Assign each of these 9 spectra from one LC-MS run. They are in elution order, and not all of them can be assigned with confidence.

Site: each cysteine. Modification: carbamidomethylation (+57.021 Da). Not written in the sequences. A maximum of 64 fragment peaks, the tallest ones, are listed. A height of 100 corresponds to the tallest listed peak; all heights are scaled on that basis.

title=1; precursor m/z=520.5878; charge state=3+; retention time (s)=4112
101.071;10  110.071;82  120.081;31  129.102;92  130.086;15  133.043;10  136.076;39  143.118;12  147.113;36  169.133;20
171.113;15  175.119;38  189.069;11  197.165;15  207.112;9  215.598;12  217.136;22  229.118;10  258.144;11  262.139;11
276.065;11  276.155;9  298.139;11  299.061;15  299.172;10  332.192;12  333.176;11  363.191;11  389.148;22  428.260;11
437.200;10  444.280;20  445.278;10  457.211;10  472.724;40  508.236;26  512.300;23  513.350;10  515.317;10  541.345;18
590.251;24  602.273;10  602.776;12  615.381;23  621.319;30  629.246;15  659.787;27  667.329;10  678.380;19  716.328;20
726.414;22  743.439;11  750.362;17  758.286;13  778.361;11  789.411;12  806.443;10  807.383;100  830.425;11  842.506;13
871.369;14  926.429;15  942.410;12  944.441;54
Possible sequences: unidentified

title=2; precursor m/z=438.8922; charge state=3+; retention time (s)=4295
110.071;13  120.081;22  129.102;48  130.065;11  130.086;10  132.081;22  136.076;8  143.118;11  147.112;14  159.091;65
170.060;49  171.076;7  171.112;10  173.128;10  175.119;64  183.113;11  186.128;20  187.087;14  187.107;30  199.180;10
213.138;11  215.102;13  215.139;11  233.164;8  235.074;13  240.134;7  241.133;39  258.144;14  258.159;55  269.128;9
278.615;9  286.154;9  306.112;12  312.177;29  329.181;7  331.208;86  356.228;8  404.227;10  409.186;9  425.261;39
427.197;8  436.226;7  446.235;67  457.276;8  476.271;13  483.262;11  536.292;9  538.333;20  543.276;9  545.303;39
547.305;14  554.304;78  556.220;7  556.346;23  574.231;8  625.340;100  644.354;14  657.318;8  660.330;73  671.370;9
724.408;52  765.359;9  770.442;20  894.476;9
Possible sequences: none found

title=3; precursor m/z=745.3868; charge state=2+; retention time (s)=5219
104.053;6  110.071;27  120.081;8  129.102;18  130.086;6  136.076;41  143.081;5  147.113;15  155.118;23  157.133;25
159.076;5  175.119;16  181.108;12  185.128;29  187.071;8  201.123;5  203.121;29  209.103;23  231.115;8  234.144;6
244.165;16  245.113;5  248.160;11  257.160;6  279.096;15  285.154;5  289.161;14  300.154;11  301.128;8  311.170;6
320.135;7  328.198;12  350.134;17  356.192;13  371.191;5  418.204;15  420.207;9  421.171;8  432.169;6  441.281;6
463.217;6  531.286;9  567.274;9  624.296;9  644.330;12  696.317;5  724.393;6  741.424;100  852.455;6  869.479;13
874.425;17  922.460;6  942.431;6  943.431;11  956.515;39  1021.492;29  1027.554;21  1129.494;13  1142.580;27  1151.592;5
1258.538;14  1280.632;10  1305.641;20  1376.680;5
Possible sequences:
- LAGGGLFETGAGGSAPK (confidence 99%)
Interpreted peaks:
ion	m/z
imm F	120.081
y1-H2O	129.102
y1-NH3	130.086
y1	147.113
a2	157.133
b2	185.128
y2	244.165
internal GGGL	285.154
a5	328.198
b5	356.192
y8	644.330
y10	874.425
y11	1021.492
y15	1305.641
y16	1376.680

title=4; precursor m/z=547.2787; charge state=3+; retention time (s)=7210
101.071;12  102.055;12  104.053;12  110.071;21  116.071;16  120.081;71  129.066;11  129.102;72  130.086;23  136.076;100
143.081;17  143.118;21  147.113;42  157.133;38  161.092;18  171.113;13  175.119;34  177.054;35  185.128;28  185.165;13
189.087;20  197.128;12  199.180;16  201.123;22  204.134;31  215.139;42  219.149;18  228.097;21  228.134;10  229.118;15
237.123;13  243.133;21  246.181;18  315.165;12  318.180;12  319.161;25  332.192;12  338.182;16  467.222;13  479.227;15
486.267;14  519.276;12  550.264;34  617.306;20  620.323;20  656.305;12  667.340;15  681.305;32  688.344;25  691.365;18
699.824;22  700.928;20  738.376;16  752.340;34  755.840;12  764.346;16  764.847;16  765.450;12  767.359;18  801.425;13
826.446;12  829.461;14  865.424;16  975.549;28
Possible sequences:
- STTSVNLAIAMAM(+15.99)QGK isolated at M+1 (confidence 99%)
Interpreted peaks:
ion	m/z
imm Q	101.071
imm M	104.053
y1-H2O	129.102
y1-NH3	130.086
y1	147.113
a2	161.092
b2	189.087
y2	204.134
y3-NH3	315.165
y3	332.192
y4	479.227
y5-CH4SO	486.267
y5	550.264
y6-CH4SO	617.306
y6	681.305
y7-CH4SO	688.344
y7	752.340
y8-CH4SO	801.425
y8	865.424

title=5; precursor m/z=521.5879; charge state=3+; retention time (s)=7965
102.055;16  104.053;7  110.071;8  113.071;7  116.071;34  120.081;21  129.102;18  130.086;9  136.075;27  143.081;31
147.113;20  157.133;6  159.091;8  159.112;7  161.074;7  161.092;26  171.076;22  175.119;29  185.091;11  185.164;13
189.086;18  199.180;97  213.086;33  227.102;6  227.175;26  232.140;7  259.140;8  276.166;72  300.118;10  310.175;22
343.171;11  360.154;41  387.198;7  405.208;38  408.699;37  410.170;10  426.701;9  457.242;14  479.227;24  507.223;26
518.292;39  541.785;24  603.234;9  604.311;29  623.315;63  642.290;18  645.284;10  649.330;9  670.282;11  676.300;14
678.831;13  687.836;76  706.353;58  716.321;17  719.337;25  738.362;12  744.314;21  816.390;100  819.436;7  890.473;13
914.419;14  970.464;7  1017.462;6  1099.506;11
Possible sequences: unidentified

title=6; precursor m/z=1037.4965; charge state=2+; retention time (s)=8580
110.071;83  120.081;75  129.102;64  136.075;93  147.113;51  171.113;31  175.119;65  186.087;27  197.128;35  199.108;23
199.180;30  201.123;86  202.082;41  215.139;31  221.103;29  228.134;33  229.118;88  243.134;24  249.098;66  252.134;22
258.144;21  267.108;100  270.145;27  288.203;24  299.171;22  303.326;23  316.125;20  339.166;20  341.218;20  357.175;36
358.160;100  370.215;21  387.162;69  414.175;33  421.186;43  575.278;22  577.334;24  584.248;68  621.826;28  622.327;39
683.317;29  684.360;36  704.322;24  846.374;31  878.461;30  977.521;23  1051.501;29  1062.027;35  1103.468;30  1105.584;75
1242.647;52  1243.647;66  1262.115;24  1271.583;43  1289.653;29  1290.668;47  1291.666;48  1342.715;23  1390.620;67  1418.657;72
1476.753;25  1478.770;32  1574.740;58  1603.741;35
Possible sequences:
- DIN(+0.98)INVTTVEQYVYCNK (confidence 45%)
- DININ(+0.98)VTTVEQYVYCNK (confidence 30%)
Interpreted peaks for the leading candidate:
ion	m/z
y1-H2O	129.102
imm Y	136.075
y1	147.113
a2	201.123
b2	229.118
y3	421.186
y4	584.248
y5	683.317
y6	846.374

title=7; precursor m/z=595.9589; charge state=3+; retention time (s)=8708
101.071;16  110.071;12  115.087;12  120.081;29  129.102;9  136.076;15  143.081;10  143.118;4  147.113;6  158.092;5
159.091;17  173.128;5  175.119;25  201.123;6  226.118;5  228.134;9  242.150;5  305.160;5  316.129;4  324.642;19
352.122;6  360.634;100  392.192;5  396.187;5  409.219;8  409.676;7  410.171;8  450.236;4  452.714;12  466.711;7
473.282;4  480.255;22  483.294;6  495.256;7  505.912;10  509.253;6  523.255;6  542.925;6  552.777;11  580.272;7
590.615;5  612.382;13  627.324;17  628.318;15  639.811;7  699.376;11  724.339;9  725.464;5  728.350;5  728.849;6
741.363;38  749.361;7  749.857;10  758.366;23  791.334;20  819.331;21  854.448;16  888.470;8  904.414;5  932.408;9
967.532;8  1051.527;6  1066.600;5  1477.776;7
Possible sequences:
- AAQPQADVLLNFASFR, carrying a calcium ion in place of two protons (+37.947 Da) at an undetermined site (confidence 90%)
Interpreted peaks:
ion	m/z
imm Q	101.071
a2	115.087
imm F	120.081
b2	143.081
y1-NH3	158.092
y1	175.119
y2-NH3	305.160
y3-NH3	392.192
y3	409.219
y4	480.255
y13+++	505.912
y5	627.324
y6-NH3	724.339
y6	741.363
y13-H2O++	749.361
y13-NH3++	749.857
y13++	758.366
a8	791.334
b8	819.331
y7	854.448
a9	904.414
b9	932.408
y8	967.532
y9	1066.600

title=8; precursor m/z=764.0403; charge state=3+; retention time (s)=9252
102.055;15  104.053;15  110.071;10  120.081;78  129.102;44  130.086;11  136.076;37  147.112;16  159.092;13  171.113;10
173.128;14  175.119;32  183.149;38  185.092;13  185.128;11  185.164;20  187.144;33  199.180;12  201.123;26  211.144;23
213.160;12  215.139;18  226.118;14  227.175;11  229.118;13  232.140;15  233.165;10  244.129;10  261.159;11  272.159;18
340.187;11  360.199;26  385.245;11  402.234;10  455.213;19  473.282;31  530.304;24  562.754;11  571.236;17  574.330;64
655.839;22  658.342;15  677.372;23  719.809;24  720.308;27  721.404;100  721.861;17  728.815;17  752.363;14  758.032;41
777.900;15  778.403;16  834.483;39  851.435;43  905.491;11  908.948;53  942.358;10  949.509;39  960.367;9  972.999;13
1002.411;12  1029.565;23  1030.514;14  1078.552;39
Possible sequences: no reliable match

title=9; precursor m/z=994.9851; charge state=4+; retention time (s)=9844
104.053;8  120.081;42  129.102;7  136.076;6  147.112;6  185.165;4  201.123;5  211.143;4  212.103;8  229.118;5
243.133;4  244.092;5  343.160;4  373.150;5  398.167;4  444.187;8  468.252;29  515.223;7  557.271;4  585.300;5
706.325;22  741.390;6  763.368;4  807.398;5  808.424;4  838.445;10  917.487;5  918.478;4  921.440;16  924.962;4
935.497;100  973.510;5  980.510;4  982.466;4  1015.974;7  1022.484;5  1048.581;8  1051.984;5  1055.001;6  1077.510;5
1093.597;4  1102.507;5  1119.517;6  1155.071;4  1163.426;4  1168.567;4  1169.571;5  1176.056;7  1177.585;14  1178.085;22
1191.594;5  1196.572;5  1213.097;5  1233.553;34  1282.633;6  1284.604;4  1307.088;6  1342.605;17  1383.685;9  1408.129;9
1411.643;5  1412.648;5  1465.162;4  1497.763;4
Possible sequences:
- VEEGKIEYELLDGTMHEETFDFAMLIPPFSGVGFK isolated at M+1 (confidence 90%)
Interpreted peaks:
ion	m/z
imm M	104.053
imm F	120.081
y1-H2O	129.102
imm Y	136.076
y1	147.112
a2	201.123
internal IP	211.143
b2	229.118
internal IE	243.133
y9++	468.252
internal PPFSGV	585.300
y7	741.390
y8	838.445
y9-H2O	917.487
y9-NH3	918.478
y9	935.497
y10	1048.581
b18++	1051.984
b9	1077.510
b19++	1102.507
b21++	1233.553
b22++	1307.088
b23++	1342.605
b24++	1408.129

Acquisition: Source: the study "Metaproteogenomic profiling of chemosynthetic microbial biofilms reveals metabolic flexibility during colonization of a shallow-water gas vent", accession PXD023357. Metaproteogenomic study of filamentous chemosynthetic microbial biofilms at a shallow-water CO2/H2S gas vent, comparing a young biofilm (grown 4 days on glass slides) with an established filament community on rocks. One sample of each stage was analysed by label-free metaproteomics, with metagenomes used for protein identification. Sample details: organism: microbial mat metagenome (Epsilon- and Gammaproteobacteria); material: filamentous microbial biofilm; setting: shallow-water marine gas vent, about 3 m depth; extract: total protein, Laemmli buffer and urea, in-gel trypsin digest; method: label-free nanoLC-MS/MS, C18, Q Exactive HF, data-dependent acquisition. Proteins were digested with trypsin.